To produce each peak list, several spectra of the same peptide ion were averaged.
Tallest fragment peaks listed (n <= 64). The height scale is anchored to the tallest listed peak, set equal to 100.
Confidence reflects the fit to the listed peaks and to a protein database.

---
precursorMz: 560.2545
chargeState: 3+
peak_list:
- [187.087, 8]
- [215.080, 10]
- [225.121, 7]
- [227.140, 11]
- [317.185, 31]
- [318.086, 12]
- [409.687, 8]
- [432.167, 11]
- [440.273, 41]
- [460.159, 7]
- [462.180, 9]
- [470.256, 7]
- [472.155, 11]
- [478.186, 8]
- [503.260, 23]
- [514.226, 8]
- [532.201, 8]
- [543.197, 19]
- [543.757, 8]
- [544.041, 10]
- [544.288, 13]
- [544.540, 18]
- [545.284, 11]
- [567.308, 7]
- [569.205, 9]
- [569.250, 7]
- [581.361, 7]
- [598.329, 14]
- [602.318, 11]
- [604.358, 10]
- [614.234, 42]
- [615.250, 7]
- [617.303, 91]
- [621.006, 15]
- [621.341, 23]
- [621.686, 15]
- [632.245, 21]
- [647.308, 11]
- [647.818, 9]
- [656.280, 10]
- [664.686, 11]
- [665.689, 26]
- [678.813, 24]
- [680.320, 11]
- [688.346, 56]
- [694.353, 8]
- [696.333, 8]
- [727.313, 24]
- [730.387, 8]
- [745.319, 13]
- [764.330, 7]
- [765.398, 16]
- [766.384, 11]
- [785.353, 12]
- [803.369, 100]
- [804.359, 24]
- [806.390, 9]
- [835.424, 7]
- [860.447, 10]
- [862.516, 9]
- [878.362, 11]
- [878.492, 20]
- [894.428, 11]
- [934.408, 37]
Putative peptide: ASDDAATIMDAGGWAAR (very high)
Formula: C69H107N21O26S
Bonds covered: 9 of 16
Order taken from the database: S2-A5, A6-T7, A15-R17
Peak labels: y3 = 317.185 | y4 = 503.260 | y6 = 617.303 | y7 = 688.346 | y8 = 803.369 | y9 = 934.408 | y16^2+ = 804.359 | b5 = 460.159 | b7 = 632.245 | b8 = 745.319 | y8-H2O = 785.353 | b7-H2O = 614.234 | b8-H2O = 727.313 | a5 = 432.167 | int(SDD) = 318.086

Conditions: Taxon: Zea mays. The fragments were produced by CID.